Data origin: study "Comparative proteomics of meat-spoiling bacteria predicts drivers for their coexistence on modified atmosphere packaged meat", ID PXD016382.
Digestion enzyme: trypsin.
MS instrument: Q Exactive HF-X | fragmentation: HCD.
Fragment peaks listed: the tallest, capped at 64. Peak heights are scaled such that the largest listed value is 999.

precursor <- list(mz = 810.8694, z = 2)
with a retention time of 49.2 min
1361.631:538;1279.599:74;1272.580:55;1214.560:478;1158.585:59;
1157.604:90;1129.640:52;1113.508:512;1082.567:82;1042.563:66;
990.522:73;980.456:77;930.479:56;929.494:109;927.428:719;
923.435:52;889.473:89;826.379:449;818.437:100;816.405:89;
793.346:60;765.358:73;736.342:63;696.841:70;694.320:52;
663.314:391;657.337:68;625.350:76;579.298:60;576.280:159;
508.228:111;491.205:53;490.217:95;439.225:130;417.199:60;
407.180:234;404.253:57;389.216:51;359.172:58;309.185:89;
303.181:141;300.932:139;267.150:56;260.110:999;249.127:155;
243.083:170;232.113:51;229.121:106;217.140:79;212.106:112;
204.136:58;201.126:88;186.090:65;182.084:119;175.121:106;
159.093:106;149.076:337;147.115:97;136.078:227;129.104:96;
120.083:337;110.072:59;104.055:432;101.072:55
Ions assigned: 175.12 = y1 +R; 303.18 = y2 +Q; 576.28 = y5 +GSE; 663.31 = y6 +S; 826.38 = y7 +Y; 927.43 = y8 +T; 1113.51 = y9 +W; 1214.56 = y10 +T; 1361.63 = y11 +F; 260.11 = b2 +MQ; 407.18 = b3 +F; 508.23 = b4 +T; 736.34 = y12-H2O^2; 243.08 = b2-NH3; 490.22 = b4-H2O; 491.21 = b4-NH3; 232.11 = a2; 249.13 = internal-FT; 101.07 = imm(Q); 104.06 = imm(M); 120.08 = imm(F); 136.08 = imm(Y); 159.09 = imm(W)
Proposed sequence: MQFTWTYSGSEQR [99%]
Modified residues: none | Molecular formula: C71H101N19O23S | Calculated monoisotopic mass: 1619.7038 Da | Mass error: +12.6 ppm | Intensity explained: 66% | Cleavages seen: 9 of 12 | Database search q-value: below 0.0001